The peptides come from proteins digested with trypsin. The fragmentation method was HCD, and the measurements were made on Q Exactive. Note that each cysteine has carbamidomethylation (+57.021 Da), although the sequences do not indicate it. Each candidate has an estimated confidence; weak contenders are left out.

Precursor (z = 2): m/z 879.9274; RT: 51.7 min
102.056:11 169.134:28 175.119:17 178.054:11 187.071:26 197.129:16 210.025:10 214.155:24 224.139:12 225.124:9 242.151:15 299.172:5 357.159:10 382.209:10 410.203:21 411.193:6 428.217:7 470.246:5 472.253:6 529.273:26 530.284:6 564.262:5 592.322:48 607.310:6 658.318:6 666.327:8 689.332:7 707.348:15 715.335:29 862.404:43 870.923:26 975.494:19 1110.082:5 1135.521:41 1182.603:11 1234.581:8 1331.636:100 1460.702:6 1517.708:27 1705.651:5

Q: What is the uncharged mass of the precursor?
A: 1757.840 Da, where the mass equals 2 times (m/z − 1.00728).

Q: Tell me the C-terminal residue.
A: R = arginine.

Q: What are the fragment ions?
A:
- 1331.636: y12
- 862.404: y8
- 1135.521: y10
- 715.335: y7
- 169.134: internal-PV-CO
- 1517.708: y14
- 870.923: p-H2O^2
- 187.071: internal-GE
- 529.273: y5
- 214.155: a2
- 410.203: b4-H2O
- 975.494: y9
- 175.119: y1
- 197.129: internal-PV
- 242.151: b2
- 224.139: b2-H2O
- 102.056: Imm-E
- 357.159: internal-PVC
- 225.124: b2-NH3
- 666.327: y12^2
- 1234.581: y11
- 428.217: b4
- 472.253: y4
- 607.310: b6-NH3
- 658.318: y6
- 1460.702: y13
- 411.193: b4-NH3
- 299.172: b3
- 470.246: internal-PVCL

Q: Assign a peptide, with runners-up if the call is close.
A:
1. QLGEPVCLFGEGPAER 99%

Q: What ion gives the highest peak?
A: m/z 1331.636: y12, the last 12 residues (PVCLFGEGPAER), charge 1+.

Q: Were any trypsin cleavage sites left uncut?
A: No site was missed.

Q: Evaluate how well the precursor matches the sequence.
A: The calculated m/z equals 879.9276; accordingly, the error equals -0.2 ppm.